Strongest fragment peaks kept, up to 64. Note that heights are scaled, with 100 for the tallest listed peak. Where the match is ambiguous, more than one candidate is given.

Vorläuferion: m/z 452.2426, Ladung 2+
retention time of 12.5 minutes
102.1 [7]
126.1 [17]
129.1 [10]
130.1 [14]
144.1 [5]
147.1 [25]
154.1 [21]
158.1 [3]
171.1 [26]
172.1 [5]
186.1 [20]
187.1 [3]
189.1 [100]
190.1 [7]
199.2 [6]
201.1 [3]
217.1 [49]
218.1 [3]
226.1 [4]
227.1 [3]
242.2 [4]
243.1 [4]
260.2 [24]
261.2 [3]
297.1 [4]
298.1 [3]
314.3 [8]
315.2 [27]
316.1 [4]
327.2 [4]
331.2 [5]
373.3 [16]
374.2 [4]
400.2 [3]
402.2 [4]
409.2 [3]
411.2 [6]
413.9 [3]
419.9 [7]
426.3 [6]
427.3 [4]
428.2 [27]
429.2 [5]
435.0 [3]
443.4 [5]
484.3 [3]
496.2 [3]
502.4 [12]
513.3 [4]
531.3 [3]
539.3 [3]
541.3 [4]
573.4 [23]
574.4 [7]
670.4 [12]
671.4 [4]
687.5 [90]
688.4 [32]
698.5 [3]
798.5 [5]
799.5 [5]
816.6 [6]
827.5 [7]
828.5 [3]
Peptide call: SENAEIIK 99%
Modifications: none
Molecular formula: C38H66N10O15
Theoretical neutral mass: 902.4709 Da
Mass error: -0.3 ppm
Cleavages seen: 6 of 7
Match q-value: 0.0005
From protein: 1-(5-phosphoribosyl)-5-[(5-phosphoribosylamino)methylideneamino] imidazole-4-carboxamide isomerase (hisA, B8I5V5)
Protein's organism: Ruminiclostridium cellulolyticum
Order not shown by the fragments: S1-E2
What each peak is:
- a2, 189.1
- y6, 687.5
- b2, 217.1
- y6 iso1, 688.4
- y1, 147.1
- y2, 260.2
- y5, 573.4
- y3, 373.3
- y1-17, 130.1
- y4, 502.4
- y6-17, 670.4
- y1-18, 129.1
- b3-17, 314.3
- y5 iso1, 574.4
- b2-18, 199.2
- y7-17, 799.5
- b3, 331.2
- y7-18, 798.5
- y6-17 iso1, 671.4
- b4, 402.2
- y2-18, 242.2
- y4-18, 484.3
- b5, 531.3

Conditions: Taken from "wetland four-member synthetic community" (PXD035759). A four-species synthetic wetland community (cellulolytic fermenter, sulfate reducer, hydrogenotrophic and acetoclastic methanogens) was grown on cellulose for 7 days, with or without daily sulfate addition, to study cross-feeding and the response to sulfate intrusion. Sample conditions: organism: Ruminiclostridium cellulolyticum + Desulfovibrio vulgaris + Methanospirillum hungatei + Methanosaeta concilii; strain: H10 + Hildenborough + JF-1 + GP6; material: cells (quad-culture cell pellet); medium: modified VM medium with 10 g/L cellulose. Enzyme used for proteolysis: trypsin. Instrument: LTQ Orbitrap Elite; fragmentation: HCD. Fragment m/z values are accurate only to about 0.5.